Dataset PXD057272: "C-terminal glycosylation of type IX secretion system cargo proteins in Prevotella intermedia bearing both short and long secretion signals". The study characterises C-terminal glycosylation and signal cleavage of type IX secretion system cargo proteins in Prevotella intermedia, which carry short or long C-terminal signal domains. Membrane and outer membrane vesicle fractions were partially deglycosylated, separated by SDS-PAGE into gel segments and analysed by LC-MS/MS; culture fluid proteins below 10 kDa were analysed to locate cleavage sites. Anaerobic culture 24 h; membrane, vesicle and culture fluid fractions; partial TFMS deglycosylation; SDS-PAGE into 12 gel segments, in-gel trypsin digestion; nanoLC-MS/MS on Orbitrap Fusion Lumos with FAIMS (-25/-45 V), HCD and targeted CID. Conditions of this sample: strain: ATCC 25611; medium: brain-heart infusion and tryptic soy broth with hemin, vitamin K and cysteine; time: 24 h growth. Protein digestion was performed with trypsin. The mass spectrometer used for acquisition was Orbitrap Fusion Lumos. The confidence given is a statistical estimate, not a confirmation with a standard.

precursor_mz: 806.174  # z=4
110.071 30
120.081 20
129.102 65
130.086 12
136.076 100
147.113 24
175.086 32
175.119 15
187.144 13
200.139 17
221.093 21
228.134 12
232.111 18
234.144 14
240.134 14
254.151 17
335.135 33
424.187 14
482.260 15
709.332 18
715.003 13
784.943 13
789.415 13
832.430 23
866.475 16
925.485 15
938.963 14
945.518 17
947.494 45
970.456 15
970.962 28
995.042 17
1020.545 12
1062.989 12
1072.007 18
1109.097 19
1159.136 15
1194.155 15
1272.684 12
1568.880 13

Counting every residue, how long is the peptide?
The peptide has 28 residues.

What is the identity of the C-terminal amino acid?
Lysine (K)

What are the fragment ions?
147.113: y1+ +K | 234.144: y2+ +S | 482.260: y4+ +TF | 832.430: y7+ +HNV | 945.518: y8+ +L | 1272.684: y11+ +DIV | 1568.880: y14+ +PAK | 784.943: y14++ | 866.475: y15++ +Y | 995.042: y17++ +KE | 1109.097: y19++ +VE | 1194.155: y21++ +AV | 925.485: y24+++ +C[+57.0215]VQ | 221.093: b2+ +YG | 335.135: b3+ +N | 129.102: y1-H2O+ | 130.086: y1-NH3+ | 200.139: internal AK | 228.134: internal NL | 110.071: H immonium | 120.081: F immonium | 136.076: Y immonium

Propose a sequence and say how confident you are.
YGNLC[+57.0215]VQAVVEKEYPAKDIVLHNVTFSK
Confidence: 99%

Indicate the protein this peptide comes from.
CARDB domain-containing protein (PIOMA14_I_1237, A0A0S3UJS1), residues 214 to 241 (not unique: other genes encoding it, 2).